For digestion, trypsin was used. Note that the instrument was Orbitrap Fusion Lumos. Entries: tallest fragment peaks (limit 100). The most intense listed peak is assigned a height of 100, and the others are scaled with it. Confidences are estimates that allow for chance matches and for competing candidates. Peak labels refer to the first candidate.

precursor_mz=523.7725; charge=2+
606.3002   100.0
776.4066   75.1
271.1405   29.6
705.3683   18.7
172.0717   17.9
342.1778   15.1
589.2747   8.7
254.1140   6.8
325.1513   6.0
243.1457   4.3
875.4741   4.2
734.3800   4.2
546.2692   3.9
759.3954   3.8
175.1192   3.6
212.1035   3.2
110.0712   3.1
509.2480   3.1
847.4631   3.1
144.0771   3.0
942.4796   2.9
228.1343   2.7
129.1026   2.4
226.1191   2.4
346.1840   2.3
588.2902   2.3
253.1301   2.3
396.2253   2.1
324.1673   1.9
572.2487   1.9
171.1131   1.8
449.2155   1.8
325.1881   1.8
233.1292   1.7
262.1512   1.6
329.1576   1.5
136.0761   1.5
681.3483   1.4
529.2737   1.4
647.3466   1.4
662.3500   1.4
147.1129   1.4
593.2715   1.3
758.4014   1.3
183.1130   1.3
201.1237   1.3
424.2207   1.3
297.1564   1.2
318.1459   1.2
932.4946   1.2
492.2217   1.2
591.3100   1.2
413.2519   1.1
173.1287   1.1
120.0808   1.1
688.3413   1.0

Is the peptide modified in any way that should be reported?
The answer is no.

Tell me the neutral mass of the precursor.
1045.530 Da, found by subtracting 1.00728 from the m/z and multiplying the difference by 2.

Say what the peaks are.
175.1192  y1 +R
346.1840  y4 +GGG
509.2480  y5 +Y
606.3002  y6 +P
705.3683  y7 +V
776.4066  y8 +A
875.4741  y9 +V
932.4946  y10 +G
172.0717  b2 +NG
271.1405  b3 +V
342.1778  b4 +A
329.1576  y4-NH3
492.2217  y5-NH3
589.2747  y6-NH3
688.3413  y7-NH3
253.1301  b3-H2O
254.1140  b3-NH3
324.1673  b4-H2O
325.1513  b4-NH3
424.2207  b5-NH3
144.0771  a2
243.1457  a3
171.1131  int VA
228.1343  int GVA
318.1459  int PYG
136.0761  immonium Y

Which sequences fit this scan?
NGVAVPYGGGR
ID confidence: 99%
Other candidates: none found

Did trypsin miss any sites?
The peptide contains none.

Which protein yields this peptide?
protein disulfide-isomerase (g.27572, A0A1B6FNJ8, Cuerna arida), residues 107 to 117 (shared; other genes: 1).

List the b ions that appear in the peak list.
b2, b3 and b4.

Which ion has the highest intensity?
m/z 606.3002 is assigned as y6, that is, the last 6 residues (PYGGGR), charge 1+.